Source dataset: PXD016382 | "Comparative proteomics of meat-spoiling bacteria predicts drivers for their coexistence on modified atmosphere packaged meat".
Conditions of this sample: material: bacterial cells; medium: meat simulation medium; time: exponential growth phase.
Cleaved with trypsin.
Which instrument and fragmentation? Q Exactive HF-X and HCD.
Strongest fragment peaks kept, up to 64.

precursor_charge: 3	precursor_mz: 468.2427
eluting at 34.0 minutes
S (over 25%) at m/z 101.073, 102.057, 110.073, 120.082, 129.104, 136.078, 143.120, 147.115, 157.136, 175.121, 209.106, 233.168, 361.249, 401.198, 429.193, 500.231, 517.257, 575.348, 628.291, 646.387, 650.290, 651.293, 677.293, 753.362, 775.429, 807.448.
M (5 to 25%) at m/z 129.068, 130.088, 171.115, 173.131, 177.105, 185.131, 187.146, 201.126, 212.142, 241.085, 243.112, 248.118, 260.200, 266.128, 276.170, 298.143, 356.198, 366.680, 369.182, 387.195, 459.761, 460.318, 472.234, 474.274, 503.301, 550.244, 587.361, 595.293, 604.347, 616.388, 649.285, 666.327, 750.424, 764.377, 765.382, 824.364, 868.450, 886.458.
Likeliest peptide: HAGYAQEADVTIK
Conf.: confident
Monoisotopic mass: 1401.6888 Da | Backbone bonds with an ion: 11 of 12 | Organism: Leuconostoc gelidum | Neutral mass: 1401.706 Da | Order taken from the database: H1-A2
Marked peaks:
* 101.073 = Q immonium
* 102.057 = E immonium
* 110.073 = H immonium
* 129.104 = y(1)-H2O
* 130.088 = y(1)-NH3
* 136.078 = Y immonium
* 147.115 = y(1)
* 209.106 = b(2)
* 248.118 = b(3)-H2O
* 260.200 = y(2)
* 266.128 = b(3)
* 361.249 = y(3)
* 387.195 = ADVT internal
* 401.198 = a(4)
* 429.193 = b(4)
* 460.318 = y(4)
* 472.234 = a(5)
* 500.231 = b(5)
* 575.348 = y(5)
* 628.291 = b(6)
* 646.387 = y(6)
* 775.429 = y(7)
* 886.458 = y(8)-NH3
Another precursor seems to contribute: KGYLAIDR [z=2] - y(1) 175.121, y(4) 474.274, y(5) 587.361, y(6) 750.424, y(7) 807.448